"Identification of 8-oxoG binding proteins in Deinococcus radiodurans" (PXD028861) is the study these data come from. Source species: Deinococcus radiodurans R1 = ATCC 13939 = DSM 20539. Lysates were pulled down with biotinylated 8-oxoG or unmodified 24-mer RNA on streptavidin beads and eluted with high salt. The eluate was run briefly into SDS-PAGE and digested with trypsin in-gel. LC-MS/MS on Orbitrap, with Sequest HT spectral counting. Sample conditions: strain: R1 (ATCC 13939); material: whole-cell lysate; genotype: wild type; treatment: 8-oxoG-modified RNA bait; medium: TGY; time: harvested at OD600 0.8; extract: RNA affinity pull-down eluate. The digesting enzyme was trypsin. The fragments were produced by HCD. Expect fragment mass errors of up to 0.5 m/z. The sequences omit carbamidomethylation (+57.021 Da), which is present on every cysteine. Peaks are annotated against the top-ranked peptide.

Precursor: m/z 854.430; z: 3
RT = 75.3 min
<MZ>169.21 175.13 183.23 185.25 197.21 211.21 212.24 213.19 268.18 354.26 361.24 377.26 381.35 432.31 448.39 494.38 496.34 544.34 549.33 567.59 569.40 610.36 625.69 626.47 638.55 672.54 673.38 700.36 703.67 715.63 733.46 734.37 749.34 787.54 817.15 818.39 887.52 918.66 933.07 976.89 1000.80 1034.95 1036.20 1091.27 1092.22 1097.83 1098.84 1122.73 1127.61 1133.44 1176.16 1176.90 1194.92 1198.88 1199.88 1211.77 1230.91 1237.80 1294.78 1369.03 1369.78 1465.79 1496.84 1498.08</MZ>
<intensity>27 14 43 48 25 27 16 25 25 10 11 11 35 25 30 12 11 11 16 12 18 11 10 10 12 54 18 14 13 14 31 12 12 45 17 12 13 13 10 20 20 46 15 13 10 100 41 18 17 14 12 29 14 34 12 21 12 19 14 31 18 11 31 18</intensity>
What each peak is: 175.13 [y1], 183.23 [a2], 211.21 [b2], 381.35 [b4], 494.38 [b5], 544.34 [y5], 672.54 [y7], 673.38 [y7 M+1], 787.54 [y8], 817.15 [y25 3+], 1000.80 [y10], 1034.95 [y21 2+], 1091.27 [y22 2+], 1097.83 [y11], 1098.84 [y11 M+1], 1176.16 [y24 2+], 1198.88 [y12], 1199.88 [y12 M+1], 1369.03 [y14]
Putative peptide: LPVALDAM(ox)GGDHGLTPNVDGAVQAAR, 99%
PTMs: oxidation on M8; Molecular formula: C108H177N33O37S; Calculated mass: 2560.2704 Da; Explained intensity: 43%; Cleavages seen: 12 of 25; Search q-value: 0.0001; Protein: Phosphate acyltransferase (plsX, Q46578); Location: 18-43; Protein's organism: Deinococcus radiodurans; Observed mass: 2560.268 Da